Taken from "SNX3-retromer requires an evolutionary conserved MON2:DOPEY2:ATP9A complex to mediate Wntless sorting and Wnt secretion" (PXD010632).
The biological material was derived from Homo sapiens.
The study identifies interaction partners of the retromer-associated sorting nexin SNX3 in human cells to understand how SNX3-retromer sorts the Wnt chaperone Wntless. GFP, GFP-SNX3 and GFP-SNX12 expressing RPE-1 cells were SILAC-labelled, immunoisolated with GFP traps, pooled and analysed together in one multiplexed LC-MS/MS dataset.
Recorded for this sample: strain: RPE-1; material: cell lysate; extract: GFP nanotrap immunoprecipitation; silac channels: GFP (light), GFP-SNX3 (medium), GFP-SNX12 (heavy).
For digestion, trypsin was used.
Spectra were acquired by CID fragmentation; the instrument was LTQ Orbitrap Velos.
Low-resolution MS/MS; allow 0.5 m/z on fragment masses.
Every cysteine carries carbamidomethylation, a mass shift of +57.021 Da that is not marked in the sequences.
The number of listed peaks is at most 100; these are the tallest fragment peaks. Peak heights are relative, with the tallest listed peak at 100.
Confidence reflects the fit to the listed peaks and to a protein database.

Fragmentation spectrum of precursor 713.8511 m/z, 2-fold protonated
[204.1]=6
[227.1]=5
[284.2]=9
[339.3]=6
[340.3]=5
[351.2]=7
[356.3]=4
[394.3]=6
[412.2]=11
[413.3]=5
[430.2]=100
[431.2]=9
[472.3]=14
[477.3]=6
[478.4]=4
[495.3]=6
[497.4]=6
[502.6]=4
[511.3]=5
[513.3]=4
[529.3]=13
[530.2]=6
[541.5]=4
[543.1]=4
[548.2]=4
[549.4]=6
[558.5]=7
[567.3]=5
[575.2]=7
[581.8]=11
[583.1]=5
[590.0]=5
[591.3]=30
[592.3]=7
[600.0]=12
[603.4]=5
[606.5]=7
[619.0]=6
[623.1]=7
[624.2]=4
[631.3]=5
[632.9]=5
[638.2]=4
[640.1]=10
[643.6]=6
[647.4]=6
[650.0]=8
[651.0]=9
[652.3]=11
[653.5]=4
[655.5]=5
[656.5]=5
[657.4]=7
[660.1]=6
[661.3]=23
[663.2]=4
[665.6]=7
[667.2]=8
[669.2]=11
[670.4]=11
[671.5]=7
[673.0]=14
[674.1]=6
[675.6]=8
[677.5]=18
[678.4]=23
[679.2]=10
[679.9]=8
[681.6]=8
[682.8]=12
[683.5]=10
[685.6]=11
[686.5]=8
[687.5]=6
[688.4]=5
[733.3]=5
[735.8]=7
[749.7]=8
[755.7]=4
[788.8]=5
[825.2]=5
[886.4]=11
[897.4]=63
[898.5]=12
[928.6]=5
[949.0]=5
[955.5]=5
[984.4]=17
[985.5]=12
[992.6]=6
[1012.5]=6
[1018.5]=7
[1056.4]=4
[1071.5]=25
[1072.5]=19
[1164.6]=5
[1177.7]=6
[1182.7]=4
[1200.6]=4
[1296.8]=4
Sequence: LNQSSPDNVTDTK(+8.01) (confident, 99%)
Formula: C51[13C]6H95N15[15N]2O25; Calculated mass: 1425.6827 Da; Precursor error: +3.5 ppm; Observed mass: 1425.688 Da
Peaks accounted for: 897.4 -> y8, 591.3 -> y11-H2O++, 1071.5 -> y10, 1072.5 -> y10 isotope, 984.4 -> y9, 472.3 -> y4, 898.5 -> y8 isotope, 985.5 -> y9 isotope, 339.3 -> b3-NH3, 955.5 -> b9, 1056.4 -> b10, 513.3 -> b5-NH3, 356.3 -> b3